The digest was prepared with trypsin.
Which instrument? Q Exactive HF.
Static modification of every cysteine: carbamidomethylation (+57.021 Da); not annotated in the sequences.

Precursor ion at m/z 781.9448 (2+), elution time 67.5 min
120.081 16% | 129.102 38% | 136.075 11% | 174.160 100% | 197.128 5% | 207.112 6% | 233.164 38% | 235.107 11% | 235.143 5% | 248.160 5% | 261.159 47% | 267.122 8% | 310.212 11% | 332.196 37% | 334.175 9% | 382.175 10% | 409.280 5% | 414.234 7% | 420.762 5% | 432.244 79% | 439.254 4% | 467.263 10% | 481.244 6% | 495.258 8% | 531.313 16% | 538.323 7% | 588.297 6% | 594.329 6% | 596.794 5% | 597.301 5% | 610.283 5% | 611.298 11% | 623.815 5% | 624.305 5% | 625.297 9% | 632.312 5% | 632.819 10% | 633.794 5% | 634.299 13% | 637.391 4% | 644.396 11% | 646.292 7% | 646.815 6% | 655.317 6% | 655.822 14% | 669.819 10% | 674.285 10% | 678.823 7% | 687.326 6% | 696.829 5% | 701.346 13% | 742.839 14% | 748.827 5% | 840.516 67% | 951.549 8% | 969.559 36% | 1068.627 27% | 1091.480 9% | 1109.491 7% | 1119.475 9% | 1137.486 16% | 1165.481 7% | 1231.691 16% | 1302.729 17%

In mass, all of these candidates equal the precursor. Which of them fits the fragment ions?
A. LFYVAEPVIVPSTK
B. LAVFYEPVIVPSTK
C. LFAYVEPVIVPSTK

Answer: C, LFAYVEPVIVPSTK.

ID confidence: very high, 99%
Peak assignments:
* 432.244 = y4
* 840.516 = y8
* 261.159 = b2
* 129.102 = y1-H2O
* 233.164 = a2
* 332.196 = b3
* 969.559 = y9
* 1068.627 = y10
* 1302.729 = y12
* 120.081 = Imm-F
* 1231.691 = y11
* 531.313 = y5
* 136.075 = Imm-Y
* 235.107 = int. AY
* 310.212 = int. PVI
* 644.396 = y6
* 382.175 = int. FAY
* 467.263 = a4
* 334.175 = int. AYV
* 951.549 = y9-H2O
* 495.258 = b4
* 414.234 = y4-H2O
* 207.112 = int. AY-CO
* 481.244 = int. FAYV
* 594.329 = b5
* 420.762 = y8²⁺
* 409.280 = int. PVIV
* 197.128 = int. PV
* 248.160 = y2
* 439.254 = int. EPVI